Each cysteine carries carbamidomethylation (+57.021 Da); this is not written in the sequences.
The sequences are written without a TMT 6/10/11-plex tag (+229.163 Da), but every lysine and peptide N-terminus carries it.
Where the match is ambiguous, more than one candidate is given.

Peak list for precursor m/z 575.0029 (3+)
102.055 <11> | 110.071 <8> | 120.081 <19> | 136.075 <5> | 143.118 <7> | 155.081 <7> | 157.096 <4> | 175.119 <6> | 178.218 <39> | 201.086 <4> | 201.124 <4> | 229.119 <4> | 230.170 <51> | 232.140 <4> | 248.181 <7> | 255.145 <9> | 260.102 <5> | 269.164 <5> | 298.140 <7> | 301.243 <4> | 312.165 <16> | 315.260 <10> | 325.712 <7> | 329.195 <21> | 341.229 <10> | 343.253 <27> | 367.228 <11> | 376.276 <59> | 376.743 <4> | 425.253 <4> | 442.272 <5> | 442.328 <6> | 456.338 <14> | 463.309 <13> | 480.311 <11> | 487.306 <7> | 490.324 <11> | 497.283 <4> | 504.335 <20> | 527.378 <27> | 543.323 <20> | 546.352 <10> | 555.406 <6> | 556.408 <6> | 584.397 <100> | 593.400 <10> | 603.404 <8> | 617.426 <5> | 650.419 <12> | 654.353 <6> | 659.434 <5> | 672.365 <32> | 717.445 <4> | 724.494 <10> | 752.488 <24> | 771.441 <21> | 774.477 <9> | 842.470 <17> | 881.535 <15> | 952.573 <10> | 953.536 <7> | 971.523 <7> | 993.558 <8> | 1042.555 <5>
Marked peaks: 175.119 (y1) | 329.195 (y3) | 442.272 (y4) | 543.323 (y5) | 672.365 (y6) | 771.441 (y7) | 842.470 (y8) | 971.523 (y9) | 1042.555 (y10) | 343.253 (b1) | 456.338 (b2) | 527.378 (b3) | 584.397 (b4) | 752.488 (b6) | 881.535 (b7) | 952.573 (b8) | 255.145 (y2-17) | 312.165 (y3-17) | 425.253 (y4-17) | 654.353 (y6-18) | 315.260 (a1) | 724.494 (a6) | 155.081 (internal GP) | 201.086 (internal AE) | 201.124 (internal VE-28) | 229.119 (internal VE) | 298.140 (internal PAE) | 102.055 (imm(E)) | 230.170 (whole tag)
Top candidate: LLAGPAEAVETLGPR
Estimated confidence: 99%
Mods: only the fixed ones
Elemental formula: C74[13C]4H132N19[15N]O23
Error: -0.6 ppm
Explained intensity: 58%
Observed mass: 1721.987 Da
Residues the ladder does not order: G13-P14

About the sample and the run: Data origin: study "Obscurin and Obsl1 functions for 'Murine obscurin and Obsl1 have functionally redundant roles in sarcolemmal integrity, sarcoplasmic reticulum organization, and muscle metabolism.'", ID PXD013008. Sample source (organism): Mus musculus. Experimental condition: run type: fraction series; material: soleus muscle. The enzyme used for digestion was trypsin. Peptides were fragmented with HCD and the spectra were recorded on LTQ Orbitrap Elite.